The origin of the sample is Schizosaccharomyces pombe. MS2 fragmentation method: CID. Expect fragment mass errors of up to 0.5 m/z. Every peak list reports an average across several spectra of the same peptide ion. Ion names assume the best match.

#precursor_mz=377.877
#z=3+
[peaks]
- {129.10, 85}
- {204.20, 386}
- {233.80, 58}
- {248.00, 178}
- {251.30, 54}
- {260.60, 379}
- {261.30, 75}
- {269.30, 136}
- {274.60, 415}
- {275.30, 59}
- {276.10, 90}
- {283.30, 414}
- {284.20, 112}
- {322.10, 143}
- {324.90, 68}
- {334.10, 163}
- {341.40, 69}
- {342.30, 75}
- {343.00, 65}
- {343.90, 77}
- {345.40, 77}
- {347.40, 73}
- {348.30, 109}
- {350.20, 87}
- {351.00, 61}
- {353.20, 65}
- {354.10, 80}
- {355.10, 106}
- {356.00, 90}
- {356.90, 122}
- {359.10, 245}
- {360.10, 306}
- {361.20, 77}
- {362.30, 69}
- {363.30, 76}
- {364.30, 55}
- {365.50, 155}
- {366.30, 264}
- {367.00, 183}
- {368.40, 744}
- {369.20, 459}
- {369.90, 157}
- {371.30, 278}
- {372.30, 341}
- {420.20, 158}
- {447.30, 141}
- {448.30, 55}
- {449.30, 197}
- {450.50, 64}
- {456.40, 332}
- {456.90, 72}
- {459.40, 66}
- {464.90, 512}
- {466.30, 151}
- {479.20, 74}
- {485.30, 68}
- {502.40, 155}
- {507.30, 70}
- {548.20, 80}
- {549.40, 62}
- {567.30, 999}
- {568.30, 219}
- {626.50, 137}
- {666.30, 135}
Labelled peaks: 129.10 [y1-H2O], 204.20 [y2], 233.80 [b4(2+)], 283.30 [b5(2+)], 350.20 [b3-NH3], 356.90 [b6(2+)], 420.20 [y4], 449.30 [b4-NH3], 464.90 [b8(2+)], 466.30 [b4], 502.40 [y9(2+)], 567.30 [y5], 568.30 [y5 isotope], 666.30 [y6]
Assignment: KTHVVFSEGK
How sure: 0.99
PTMs: none
Monoisotopic mass: 1130.6084 Da
Taxon: Schizosaccharomyces pombe